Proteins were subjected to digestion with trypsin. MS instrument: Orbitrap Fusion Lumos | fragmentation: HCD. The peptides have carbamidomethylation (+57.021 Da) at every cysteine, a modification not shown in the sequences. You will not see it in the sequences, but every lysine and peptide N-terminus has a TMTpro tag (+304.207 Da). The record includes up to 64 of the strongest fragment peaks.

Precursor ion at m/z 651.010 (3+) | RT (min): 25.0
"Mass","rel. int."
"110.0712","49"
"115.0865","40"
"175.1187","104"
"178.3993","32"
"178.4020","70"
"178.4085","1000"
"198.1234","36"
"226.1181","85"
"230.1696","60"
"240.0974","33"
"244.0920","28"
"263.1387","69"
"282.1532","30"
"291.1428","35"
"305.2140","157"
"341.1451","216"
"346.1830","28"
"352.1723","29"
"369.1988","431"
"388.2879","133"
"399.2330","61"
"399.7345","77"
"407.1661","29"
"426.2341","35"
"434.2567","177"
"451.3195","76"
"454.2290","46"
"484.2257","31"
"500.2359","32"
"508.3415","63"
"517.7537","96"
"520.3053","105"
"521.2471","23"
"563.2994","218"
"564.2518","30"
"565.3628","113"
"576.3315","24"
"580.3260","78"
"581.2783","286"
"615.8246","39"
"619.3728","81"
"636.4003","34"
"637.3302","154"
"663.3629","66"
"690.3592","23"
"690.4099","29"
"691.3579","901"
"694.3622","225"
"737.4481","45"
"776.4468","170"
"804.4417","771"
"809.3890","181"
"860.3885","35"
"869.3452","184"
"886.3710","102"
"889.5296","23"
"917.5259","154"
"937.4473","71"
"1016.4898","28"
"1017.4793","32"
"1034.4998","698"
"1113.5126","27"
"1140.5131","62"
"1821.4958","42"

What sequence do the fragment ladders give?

From precursor m/z 651.010 and charge 3+, the neutral mass comes to 1950.008 Da.

y fragments, read from the C-terminus, starting with one water and one proton (19.018):
y1 175.1187: +156.1009 = R
y3 369.1988: +194.0801 = a mass that would fit G + H
y4 484.2257: +115.0269 = D
y5 581.2783: +97.0526 = P
y6 694.3622: +113.0839 = L/I
y7 809.3890: +115.0268 = D
y8 937.4473: +128.0583 = Q
y9 1034.4998: +97.0525 = P
MH+ minus the last y ion: 916.52 = residues left unassigned

Here is the b series, read from the N-terminus and starting from a proton (1.007):
b1 434.2567: +433.2494 = E with the terminal +304.21
b2 563.2994: +129.0427 = E
b3 691.3579: +128.0585 = Q
b4 804.4417: +113.0838 = L/I
b5 917.5259: +113.0842 = L/I

Result: EEQLLPQDLPD[gap 194.0801]R, incomplete where a mass is shown. I and L are not distinguished.

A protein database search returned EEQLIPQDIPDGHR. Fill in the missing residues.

Gap 194.0801 -> GH (194.080)
Calculated mass 1950.013 Da; observed 1950.008 Da.

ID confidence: 99%
Interpreted peaks: 175.1187: y1, 369.1988: y3, 484.2257: y4, 581.2783: y5, 291.1428: y5++, 694.3622: y6, 809.3890: y7, 937.4473: y8, 1034.4998: y9, 517.7537: y9++, 434.2567: b1, 563.2994: b2, 691.3579: b3, 804.4417: b4, 917.5259: b5, 352.1723: y3-NH3, 564.2518: y5-NH3, 1016.4898: y9-H2O, 1017.4793: y9-NH3, 663.3629: a3, 776.4468: a4, 889.5296: a5, 198.1234: internal PQ-CO, 226.1181: internal PQ, 244.0920: internal QD, 341.1451: internal PQD, 407.1661: internal PDGH, 454.2290: internal IPQD, 110.0712: H immonium, 305.2140: whole tag